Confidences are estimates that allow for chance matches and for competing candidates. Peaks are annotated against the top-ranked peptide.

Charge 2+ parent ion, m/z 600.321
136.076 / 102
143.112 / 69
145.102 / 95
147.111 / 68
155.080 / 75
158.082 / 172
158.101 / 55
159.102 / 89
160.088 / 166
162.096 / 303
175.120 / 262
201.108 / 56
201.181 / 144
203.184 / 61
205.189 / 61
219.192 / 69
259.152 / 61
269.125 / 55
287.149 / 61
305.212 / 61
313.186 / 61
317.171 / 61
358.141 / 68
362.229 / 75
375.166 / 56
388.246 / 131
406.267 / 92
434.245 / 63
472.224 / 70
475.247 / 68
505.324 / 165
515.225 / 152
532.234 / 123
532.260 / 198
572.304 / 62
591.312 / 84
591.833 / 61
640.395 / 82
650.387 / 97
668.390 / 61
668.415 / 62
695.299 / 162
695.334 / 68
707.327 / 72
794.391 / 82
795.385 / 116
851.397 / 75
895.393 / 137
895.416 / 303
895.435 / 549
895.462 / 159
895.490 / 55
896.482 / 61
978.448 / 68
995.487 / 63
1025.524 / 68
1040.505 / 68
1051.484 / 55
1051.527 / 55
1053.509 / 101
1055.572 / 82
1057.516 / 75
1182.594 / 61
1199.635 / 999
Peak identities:
ion	m/z
y1 +R	175.12
y4 +PME	532.26
y6 +VY	794.39
b1 +[iTRAQ8plex]-T	406.27
b2 +V	505.32
b3 +Y	668.39
b5 +PM	896.48
b6 +E	1025.52
y4-NH3	515.23
b3-H2O	650.39
a3	640.40
p-H2O++	591.31
p	1199.64
int PME	358.14
imm Y	136.08
cleaved tag	305.21
Sequences that fit:
- [iTRAQ8plex]-TVYPMER, 95%
Mods: an iTRAQ 8-plex tag on the N-terminus | Theoretical neutral mass: 1198.6323 Da | Matched intensity: 35% | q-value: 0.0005 | Residues the ladder does not order: P4-M5

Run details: The sample is from Felis catus. Sample details: time: 7 days post-infection. Digestion of the proteins employed trypsin. Instrument of acquisition: TripleTOF 5600.